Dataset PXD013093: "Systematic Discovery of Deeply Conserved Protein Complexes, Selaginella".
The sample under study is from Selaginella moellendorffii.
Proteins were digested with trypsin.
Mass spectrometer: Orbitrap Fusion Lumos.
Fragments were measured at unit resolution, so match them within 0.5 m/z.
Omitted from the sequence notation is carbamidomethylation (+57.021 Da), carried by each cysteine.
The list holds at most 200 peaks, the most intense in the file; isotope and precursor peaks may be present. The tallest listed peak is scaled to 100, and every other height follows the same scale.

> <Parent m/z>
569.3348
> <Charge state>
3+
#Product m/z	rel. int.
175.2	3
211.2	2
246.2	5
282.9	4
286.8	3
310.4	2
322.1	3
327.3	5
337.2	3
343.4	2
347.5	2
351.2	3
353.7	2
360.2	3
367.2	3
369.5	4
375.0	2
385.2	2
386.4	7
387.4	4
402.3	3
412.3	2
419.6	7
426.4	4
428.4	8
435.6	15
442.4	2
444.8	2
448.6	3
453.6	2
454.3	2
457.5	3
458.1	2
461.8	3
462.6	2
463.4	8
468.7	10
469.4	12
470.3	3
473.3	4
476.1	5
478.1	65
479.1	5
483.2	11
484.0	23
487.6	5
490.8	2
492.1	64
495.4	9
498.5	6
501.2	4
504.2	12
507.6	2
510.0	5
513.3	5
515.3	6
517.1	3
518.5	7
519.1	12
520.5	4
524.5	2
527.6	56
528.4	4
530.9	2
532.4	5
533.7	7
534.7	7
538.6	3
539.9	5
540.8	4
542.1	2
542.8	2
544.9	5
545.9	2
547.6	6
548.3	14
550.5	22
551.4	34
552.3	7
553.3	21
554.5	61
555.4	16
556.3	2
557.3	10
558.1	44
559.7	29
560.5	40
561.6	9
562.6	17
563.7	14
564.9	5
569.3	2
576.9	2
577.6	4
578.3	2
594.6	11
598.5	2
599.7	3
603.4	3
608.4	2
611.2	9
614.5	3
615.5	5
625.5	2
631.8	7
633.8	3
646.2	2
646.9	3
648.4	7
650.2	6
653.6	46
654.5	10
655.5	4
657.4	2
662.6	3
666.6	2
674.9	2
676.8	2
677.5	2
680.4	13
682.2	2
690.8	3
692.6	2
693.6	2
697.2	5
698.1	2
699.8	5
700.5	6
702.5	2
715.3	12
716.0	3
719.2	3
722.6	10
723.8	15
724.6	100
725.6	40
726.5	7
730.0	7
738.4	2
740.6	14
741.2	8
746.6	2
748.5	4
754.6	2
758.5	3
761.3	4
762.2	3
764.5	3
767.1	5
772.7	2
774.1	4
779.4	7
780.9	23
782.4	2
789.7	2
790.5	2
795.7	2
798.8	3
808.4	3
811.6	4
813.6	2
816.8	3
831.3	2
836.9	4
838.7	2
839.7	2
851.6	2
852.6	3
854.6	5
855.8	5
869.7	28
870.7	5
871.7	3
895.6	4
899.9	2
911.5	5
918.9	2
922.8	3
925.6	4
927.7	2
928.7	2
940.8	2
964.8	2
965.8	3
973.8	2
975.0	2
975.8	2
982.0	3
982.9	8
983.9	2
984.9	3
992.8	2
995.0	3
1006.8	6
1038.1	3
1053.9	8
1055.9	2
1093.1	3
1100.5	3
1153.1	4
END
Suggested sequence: KLILETNGLAVPFYK - 80%
Ions assigned: b8²⁺ (435.6) | y3 (457.5) | b4 (468.7) | b9-H2O²⁺ (483.2) | b9²⁺ (492.1) | b10²⁺ (527.6) | y4 (554.5) | y11-H2O²⁺ (611.2) | y5 (653.6) | y5 isotope (654.5) | y6 (724.6) | y6 isotope (725.6) | b14²⁺ or y14-H2O²⁺ (780.9) | b8 (869.7) | b8 isotope (870.7) | b10 (1053.9)